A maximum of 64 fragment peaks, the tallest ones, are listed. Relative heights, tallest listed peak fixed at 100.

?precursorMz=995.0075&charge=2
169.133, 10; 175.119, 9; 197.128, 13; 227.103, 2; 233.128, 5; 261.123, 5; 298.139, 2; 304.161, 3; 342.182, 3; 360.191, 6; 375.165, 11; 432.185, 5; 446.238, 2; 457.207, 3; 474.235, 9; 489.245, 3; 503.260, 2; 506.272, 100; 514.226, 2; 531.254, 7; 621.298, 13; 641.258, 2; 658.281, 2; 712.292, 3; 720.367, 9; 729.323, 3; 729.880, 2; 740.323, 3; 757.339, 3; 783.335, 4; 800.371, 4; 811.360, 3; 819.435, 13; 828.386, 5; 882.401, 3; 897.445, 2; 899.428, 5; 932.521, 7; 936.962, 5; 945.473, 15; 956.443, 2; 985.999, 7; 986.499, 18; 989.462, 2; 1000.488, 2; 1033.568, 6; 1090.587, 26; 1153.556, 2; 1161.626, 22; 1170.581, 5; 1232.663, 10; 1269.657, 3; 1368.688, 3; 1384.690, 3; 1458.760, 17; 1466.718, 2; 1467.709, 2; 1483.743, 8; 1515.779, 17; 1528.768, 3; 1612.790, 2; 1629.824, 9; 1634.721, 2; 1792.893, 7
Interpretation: VPYNGPEAAGTIVVDPYAR - high, 99%
Calculated monoisotopic mass: 1988.0003 Da
Explained intensity: 92%
From protein: ErfK/YbiS/YcfS/YnhG family protein (Pden_0807, A1B075)
Measured neutral mass: 1988.000 Da
Residues whose order the peaks leave open: P6-E7, P16-A18
Peak annotations: 169.133: a2, 175.119: y1, 197.128: b2, 227.103: int. PE, 233.128: int. PY-CO, 261.123: int. PY, 298.139: int. PEA, 342.182: b3-H2O, 360.191: b3, 375.165: int. PYN, 432.185: int. PYNG, 446.238: a4, 457.207: b4-NH3, 474.235: b4, 489.245: y4-NH3, 503.260: a5, 506.272: y4, 514.226: b5-NH3, 531.254: b5, 621.298: y5, 658.281: int. PYNGPE, 720.367: y6, 729.880: y14^2, 740.323: b7-NH3, 811.360: b8-NH3, 819.435: y7, 828.386: b8, 882.401: b9-NH3, 899.428: b9, 932.521: y8, 936.962: y18-NH3^2, 945.473: y18^2, 956.443: b10, 985.999: prec-H2O^2, 986.499: prec-NH3^2, 1033.568: y9, 1090.587: y10, 1153.556: b12-NH3, 1161.626: y11, 1170.581: b12, 1232.663: y12, 1269.657: b13, 1458.760: y14, 1466.718: b15-NH3, 1467.709: b15-NH3 isotope, 1483.743: b15, 1515.779: y15, 1612.790: y16-NH3, 1629.824: y16, 1792.893: y17

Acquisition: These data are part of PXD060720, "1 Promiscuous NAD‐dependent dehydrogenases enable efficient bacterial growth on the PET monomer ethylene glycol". The sample is from Paracoccus denitrificans SD1. Recorded for this sample: material: cells. Protease used: trypsin. Mass spectrometer Orbitrap Exploris 480, fragmentation HCD.